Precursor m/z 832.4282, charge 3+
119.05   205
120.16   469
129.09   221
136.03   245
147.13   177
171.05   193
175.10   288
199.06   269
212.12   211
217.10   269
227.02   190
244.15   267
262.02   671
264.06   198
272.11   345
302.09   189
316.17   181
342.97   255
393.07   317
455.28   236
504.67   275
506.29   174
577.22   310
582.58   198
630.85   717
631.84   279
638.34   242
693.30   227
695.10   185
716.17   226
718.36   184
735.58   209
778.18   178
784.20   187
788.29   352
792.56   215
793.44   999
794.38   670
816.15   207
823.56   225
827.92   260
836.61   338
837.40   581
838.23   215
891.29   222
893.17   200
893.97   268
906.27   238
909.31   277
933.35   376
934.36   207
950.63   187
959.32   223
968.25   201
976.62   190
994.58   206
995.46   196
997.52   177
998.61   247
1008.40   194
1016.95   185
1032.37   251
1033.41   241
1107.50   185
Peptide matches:
  QLTHNAIMVVLPNMPTTGTVSDR: confident, 99%
Chemical formula: C106H179N31O34S2
Monoisotopic mass: 2494.2672 Da
Explained intensity: 23%
Protein match: Reduction in Cnn dots 1, isoform E (Rcd1, A0A0B4KF25)
Residues: 355-377
Species: Drosophila melanogaster
Measured neutral mass: 2494.263 Da
Residues whose order the peaks leave open: Q1-T3, H4-I7, P12-N13, T16-G18, T19-D22
Peaks accounted for:
119.05   205 = unknown
120.16   469 = unknown
129.09   221 = unknown
136.03   245 = unknown
147.13   177 = unknown
171.05   193 = unknown
175.10   288 = y1
199.06   269 = unknown
212.12   211 = unknown
217.10   269 = unknown
227.02   190 = unknown
244.15   267 = unknown
262.02   671 = unknown
264.06   198 = unknown
272.11   345 = unknown
302.09   189 = unknown
316.17   181 = unknown
342.97   255 = b3
393.07   317 = unknown
455.28   236 = b8^2
504.67   275 = b9^2
506.29   174 = unknown
577.22   310 = y5
582.58   198 = unknown
630.85   717 = unknown
631.84   279 = unknown
638.34   242 = y12^2
693.30   227 = unknown
695.10   185 = y13^2
716.17   226 = b13^2
718.36   184 = unknown
735.58   209 = unknown
778.18   178 = b7
784.20   187 = unknown
788.29   352 = unknown
792.56   215 = unknown
793.44   999 = unknown
794.38   670 = unknown
816.15   207 = unknown
823.56   225 = unknown
827.92   260 = unknown
836.61   338 = y8
837.40   581 = unknown
838.23   215 = unknown
891.29   222 = b8-H2O
893.17   200 = unknown
893.97   268 = unknown
906.27   238 = unknown
909.31   277 = b8
933.35   376 = y9
934.36   207 = y9 iso1
950.63   187 = unknown
959.32   223 = unknown
968.25   201 = unknown
976.62   190 = unknown
994.58   206 = unknown
995.46   196 = unknown
997.52   177 = unknown
998.61   247 = unknown
1008.40   194 = b9 or y19^2
1016.95   185 = unknown
1032.37   251 = unknown
1033.41   241 = unknown
1107.50   185 = b10

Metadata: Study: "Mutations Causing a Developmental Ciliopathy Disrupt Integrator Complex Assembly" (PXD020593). The study covers Drosophila melanogaster and Homo sapiens. Recorded for this sample: strain: S2. Protein digestion was performed with trypsin. Recorded on Orbitrap Fusion. Expect fragment mass errors of up to 0.5 m/z.